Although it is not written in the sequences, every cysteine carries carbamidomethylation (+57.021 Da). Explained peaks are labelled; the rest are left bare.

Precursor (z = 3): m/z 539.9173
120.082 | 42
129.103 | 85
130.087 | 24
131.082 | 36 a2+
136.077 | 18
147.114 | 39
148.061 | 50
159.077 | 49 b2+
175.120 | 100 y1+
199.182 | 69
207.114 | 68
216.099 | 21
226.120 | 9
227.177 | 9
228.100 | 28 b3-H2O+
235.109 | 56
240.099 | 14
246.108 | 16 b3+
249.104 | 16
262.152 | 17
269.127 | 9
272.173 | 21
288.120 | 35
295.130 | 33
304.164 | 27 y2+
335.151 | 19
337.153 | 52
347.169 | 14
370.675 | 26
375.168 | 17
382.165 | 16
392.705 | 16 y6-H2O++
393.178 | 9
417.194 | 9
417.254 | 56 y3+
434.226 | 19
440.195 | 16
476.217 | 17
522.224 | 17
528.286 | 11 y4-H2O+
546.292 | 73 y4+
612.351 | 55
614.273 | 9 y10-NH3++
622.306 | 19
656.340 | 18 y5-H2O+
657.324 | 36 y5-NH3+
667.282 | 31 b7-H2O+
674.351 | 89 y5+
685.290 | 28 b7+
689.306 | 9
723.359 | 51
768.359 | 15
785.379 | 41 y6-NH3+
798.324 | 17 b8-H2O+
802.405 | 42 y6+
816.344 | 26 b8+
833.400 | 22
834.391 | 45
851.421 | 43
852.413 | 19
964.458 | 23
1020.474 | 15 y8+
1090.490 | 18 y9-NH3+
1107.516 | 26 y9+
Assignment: ASSQHSSMQQELER (confident)
Modifications: none | Calculated mass: 1616.7213 Da | Matched intensity: 41% | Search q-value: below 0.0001 | Observed mass: 1616.730 Da

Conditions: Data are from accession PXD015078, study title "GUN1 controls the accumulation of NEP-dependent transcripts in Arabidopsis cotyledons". Sample species: Arabidopsis thaliana. Experimental condition: strain: Col-0; genotype: wild type; material: seedlings (cotyledons); treatment: lincomycin; time: 6 days after sowing; extract: soluble protein fraction. The protease used was trypsin. The mass spectrometer was Q Exactive.